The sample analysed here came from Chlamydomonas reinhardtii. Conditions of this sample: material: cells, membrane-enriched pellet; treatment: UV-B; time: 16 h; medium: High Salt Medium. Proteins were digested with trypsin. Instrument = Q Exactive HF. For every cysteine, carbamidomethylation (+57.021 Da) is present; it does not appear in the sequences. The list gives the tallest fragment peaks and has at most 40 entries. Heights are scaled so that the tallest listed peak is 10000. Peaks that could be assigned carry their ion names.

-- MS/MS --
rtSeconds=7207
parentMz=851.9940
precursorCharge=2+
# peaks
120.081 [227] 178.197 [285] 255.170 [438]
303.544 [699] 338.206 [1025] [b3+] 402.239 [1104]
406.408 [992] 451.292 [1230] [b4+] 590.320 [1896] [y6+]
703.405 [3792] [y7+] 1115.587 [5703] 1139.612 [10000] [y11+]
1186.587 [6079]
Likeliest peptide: (-17.03)-QLLLLGEHLLSLGGTR
Confidence: fairly confident, 90%
Also possible: none
Chemical formula: C77H131N21O22
Precursor mass error: -2.5 ppm
Explained intensity: 54%
Bond coverage: 5 of 15
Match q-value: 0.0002